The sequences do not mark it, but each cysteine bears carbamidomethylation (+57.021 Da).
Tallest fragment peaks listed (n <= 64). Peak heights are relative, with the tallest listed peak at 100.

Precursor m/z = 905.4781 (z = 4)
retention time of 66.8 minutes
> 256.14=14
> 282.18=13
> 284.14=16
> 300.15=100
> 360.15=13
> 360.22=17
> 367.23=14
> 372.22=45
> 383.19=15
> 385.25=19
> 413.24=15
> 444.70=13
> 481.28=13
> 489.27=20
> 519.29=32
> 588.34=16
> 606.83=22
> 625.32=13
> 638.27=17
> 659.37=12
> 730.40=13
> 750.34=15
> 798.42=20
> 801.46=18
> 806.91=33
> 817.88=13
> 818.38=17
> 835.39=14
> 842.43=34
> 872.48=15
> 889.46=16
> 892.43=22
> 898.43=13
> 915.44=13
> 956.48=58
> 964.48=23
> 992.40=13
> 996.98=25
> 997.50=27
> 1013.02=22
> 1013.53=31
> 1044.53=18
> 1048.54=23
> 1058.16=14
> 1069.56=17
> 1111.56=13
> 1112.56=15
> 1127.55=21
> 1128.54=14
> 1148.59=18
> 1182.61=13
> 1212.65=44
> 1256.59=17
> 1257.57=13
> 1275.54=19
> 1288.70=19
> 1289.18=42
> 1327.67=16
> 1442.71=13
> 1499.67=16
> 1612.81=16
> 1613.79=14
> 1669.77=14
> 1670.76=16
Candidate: LDALTESNAKPAIAQAIVEAGLDDPDKAAAAVENVK
Certainty: 99%
Theoretical neutral mass: 3617.8788 Da
Error: +1.2 ppm
Protein match: Uncharacterized protein (PTTT1_LOCUS33242, A0A8J9T7E9)
Residues: 155-190
Precursor neutral mass: 3617.883 Da
Order not shown by the fragments: L1-A3, T5-A9, P11-A14, V18-E19, G21-L22, P25-K27, N34-K36
Explained peaks:
> 256.14=14 (?)
> 282.18=13 (internal-PAI)
> 284.14=16 (?)
> 300.15=100 (b3)
> 360.15=13 (?)
> 360.22=17 (y3)
> 367.23=14 (?)
> 372.22=45 (?)
> 383.19=15 (?)
> 385.25=19 (a4)
> 413.24=15 (b4)
> 444.70=13 (?)
> 481.28=13 (internal-PAIAQ)
> 489.27=20 (y4)
> 519.29=32 (?)
> 588.34=16 (y5)
> 606.83=22 (y12++)
> 625.32=13 (b6-H2O)
> 638.27=17 (?)
> 659.37=12 (y6)
> 730.40=13 (y7)
> 750.34=15 (?)
> 798.42=20 (?)
> 801.46=18 (y8)
> 806.91=33 (y16++)
> 817.88=13 (?)
> 818.38=17 (?)
> 835.39=14 (?)
> 842.43=34 (y17++)
> 872.48=15 (y9)
> 889.46=16 (?)
> 892.43=22 (?)
> 898.43=13 (y18-NH3++)
> 915.44=13 (b9)
> 956.48=58 (y19++)
> 964.48=23 (?)
> 992.40=13 (?)
> 996.98=25 (?)
> 997.50=27 (?)
> 1013.02=22 (y20++)
> 1013.53=31 (?)
> 1044.53=18 (?)
> 1048.54=23 (y21++)
> 1058.16=14 (?)
> 1069.56=17 (y32+++)
> 1111.56=13 (?)
> 1112.56=15 (y22++)
> 1127.55=21 (?)
> 1128.54=14 (?)
> 1148.59=18 (?)
> 1182.61=13 (?)
> 1212.65=44 (y12)
> 1256.59=17 (?)
> 1257.57=13 (?)
> 1275.54=19 (?)
> 1288.70=19 (y26++)
> 1289.18=42 (?)
> 1327.67=16 (y13)
> 1442.71=13 (y14)
> 1499.67=16 (?)
> 1612.81=16 (y16)
> 1613.79=14 (?)
> 1669.77=14 (?)
> 1670.76=16 (?)

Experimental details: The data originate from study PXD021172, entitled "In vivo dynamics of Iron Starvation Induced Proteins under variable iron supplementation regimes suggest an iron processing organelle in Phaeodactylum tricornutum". Sample species: Phaeodactylum tricornutum. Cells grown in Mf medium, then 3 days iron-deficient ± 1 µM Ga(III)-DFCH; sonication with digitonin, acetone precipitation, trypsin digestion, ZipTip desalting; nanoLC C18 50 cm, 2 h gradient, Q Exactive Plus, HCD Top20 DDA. Recorded for this sample: material: cells. Proteolysis: trypsin. What were the spectra measured on? Q Exactive Plus.